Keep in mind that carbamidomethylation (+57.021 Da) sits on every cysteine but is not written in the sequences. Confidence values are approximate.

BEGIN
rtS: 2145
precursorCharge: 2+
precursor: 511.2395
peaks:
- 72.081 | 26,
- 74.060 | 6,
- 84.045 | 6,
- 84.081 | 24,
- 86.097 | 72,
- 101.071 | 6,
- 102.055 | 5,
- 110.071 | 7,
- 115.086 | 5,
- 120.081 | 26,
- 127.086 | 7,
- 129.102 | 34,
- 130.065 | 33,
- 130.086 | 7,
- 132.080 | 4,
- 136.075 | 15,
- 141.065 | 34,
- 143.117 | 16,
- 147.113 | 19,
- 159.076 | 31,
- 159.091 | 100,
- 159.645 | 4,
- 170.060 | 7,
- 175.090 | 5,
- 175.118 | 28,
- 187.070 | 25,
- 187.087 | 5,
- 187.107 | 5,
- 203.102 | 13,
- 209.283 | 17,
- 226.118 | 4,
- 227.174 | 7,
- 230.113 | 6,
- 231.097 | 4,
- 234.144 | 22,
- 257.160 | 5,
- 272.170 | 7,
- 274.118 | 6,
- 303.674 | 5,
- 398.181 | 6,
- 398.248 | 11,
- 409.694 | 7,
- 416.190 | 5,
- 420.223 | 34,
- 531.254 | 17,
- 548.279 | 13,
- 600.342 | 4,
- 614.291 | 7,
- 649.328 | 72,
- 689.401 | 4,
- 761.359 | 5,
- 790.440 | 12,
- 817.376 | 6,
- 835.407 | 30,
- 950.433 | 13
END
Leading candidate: ADWTQWSK
Estimated confidence: 99%
Calculated monoisotopic mass: 1020.4665 Da
Residues the ladder does not order: none
Ion assignments: {"159.091": "imm. W", "649.328": "y5", "420.223": "y3", "129.102": "y1-H2O", "159.076": "a2", "835.407": "y6", "187.070": "b2", "84.081": "imm. K-NH3", "234.144": "y2", "147.113": "y1", "531.254": "y4-NH3", "548.279": "y4", "950.433": "y7", "130.086": "y1-NH3", "409.694": "y6-NH3++", "274.118": "internal WS", "84.045": "imm. Q-NH3", "101.071": "imm. Q", "398.181": "internal WTQ-H2O", "230.113": "internal TQ", "74.060": "imm. T", "416.190": "internal WTQ"}

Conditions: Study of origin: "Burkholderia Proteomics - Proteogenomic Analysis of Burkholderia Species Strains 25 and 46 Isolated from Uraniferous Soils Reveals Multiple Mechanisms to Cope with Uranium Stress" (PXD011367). Organism of origin: Burkholderia sp. H5.7(2011). Experimental condition: strain: SRS-46; genome: SAMN08567954; material: cells; treatment: uranyl nitrate; dose: 1000 µM uranium; time: 1 day; medium: 4 M medium with 0.04% yeast extract. The peptides result from digestion with trypsin. Acquired on Q Exactive.